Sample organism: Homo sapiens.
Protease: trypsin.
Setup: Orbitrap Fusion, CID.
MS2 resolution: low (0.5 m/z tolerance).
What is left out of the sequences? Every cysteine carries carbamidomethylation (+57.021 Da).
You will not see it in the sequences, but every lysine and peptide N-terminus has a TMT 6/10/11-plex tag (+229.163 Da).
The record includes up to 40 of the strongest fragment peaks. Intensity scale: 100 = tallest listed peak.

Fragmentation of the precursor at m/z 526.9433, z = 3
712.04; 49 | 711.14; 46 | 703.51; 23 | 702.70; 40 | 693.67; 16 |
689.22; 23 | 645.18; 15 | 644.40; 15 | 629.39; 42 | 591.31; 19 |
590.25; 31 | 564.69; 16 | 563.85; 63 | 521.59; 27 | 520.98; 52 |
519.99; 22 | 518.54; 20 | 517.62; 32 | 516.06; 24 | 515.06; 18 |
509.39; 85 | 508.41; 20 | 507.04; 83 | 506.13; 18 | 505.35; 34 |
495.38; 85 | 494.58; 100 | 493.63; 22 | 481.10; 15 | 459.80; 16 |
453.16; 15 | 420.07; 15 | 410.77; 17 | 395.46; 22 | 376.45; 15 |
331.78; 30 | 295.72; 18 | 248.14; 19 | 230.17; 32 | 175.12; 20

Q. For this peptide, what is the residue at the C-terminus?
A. Arginine [R].

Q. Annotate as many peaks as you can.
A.
* 175.12 = y1 +R
* 453.16 = y3 +MF
* 590.25 = y4 +H
* 295.72 = y4^2+
* 395.46 = y6^2+ +AQ
* 331.78 = b3^2+ +RFE
* 563.85 = b7^2+
* 376.45 = b7^3+
* 629.39 = b8^2+ +M
* 420.07 = b8^3+
* 702.70 = b9^2+ +F
* 644.40 = b3-H2O
* 505.35 = a2
* 520.98 = precursor-H2O^3+

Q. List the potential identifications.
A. RFEQAQHMFR - 99%

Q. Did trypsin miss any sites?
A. 1 found, after R1.

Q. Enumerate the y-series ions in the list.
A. y1, y3, y4 and y6.

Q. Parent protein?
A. Partitioning defective 3 homolog (PARD3, Q8TEW0), residues 336 to 345.